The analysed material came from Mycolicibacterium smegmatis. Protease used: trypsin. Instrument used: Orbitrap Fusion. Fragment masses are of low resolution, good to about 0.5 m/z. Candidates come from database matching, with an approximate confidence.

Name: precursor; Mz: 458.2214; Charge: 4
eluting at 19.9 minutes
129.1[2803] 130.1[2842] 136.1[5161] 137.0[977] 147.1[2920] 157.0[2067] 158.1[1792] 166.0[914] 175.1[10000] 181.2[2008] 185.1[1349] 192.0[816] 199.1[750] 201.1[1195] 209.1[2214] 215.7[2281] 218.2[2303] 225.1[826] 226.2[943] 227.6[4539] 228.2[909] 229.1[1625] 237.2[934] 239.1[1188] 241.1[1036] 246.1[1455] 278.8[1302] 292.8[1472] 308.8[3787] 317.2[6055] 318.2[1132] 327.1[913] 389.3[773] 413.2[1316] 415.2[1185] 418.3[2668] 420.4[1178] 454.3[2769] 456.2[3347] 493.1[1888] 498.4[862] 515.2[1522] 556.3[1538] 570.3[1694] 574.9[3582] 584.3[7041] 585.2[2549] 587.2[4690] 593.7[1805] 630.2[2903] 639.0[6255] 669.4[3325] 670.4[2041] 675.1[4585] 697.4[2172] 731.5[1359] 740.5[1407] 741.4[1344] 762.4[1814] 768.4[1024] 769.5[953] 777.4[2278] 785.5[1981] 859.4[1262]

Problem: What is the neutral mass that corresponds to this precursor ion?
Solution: By the relation M = (m/z − 1.00728) × 4, M is 1828.856 Da.

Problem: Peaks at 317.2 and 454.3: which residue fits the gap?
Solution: Taking the difference yields 137.1, in agreement with histidine (H), residue mass 137.1.

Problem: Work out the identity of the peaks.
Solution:
175.1	y1
317.2	y3
136.1	imm Y
587.2	b5
227.6	y4 2+ or b4-H2O 2+
129.1	a1
454.3	y4
229.1	y2-NH3
246.1	y2
731.5	y7
415.2	b3
199.1	b3-H2O 2+

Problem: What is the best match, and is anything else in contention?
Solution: REEGDLRENGGYHAAR
Conf.: 99%

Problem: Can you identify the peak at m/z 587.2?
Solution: m/z 587.2, ion b5, the first 5 residues (REEGD), charge 1+.